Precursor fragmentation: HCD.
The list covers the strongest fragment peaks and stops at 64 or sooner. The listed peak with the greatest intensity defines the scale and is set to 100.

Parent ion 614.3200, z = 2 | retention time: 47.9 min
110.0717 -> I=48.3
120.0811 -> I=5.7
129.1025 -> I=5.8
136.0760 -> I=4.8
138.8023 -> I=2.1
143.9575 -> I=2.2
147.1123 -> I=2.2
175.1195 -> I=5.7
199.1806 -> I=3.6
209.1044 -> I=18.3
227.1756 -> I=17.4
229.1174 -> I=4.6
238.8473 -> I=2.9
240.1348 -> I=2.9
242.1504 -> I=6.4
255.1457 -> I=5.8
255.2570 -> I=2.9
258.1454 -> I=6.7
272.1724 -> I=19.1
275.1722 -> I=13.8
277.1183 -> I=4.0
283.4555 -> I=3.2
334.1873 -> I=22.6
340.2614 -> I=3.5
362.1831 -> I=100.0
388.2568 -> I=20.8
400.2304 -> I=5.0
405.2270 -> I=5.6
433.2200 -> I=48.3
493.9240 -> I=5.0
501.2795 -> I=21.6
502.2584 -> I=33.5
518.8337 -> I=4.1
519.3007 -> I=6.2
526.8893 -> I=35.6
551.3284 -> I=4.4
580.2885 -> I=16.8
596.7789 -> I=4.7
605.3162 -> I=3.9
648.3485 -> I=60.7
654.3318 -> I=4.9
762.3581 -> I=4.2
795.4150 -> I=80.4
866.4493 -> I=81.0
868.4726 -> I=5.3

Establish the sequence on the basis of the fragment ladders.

The neutral mass calculated from the precursor m/z 614.3200 and charge 2+ is 1226.625 Da.

Start at 19.018 (water plus a proton) and follow the y series from the C-terminus:
y1 175.1195: +156.1017 = R
y2 272.1724: +97.0529 = P
y3 400.2304: +128.0580 = Q
y4 501.2795: +101.0491 = T
y5 648.3485: +147.0690 = F
y6 795.4150: +147.0665 = F
y7 866.4493: +71.0343 = A
Last y ion to MH+: 361.18 = a gap, not read here

b ions: N-terminus first, starting mass one proton (1.007):
b ion 362.1831: +361.1758 = a gap, not read here
b ion 433.2200: +71.0369 = A
b ion 580.2885: +147.0685 = F

These singly charged ions give only part of the sequence: {361.1758}AFFTQPR.

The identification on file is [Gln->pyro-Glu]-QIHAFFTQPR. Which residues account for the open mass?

The gap of 361.1758 is [Gln->pyro-Glu]-QIH, calculated 361.175.
Total: 1226.620 Da calculated, 1226.625 Da from the precursor.

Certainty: 99%
Assignments: 362.1831 [b3] | 866.4493 [y7] | 795.4150 [y6] | 648.3485 [y5] | 433.2200 [b4] | 110.0717 [imm H] | 502.2584 [y8++] | 334.1873 [a3] | 501.2795 [y4] | 272.1724 [y2] | 209.1044 [int(HA)] | 580.2885 [b5] | 255.1457 [y2-NH3] | 120.0811 [imm F] | 175.1195 [y1] | 405.2270 [a4] | 400.2304 [y3] | 605.3162 [parent-H2O++]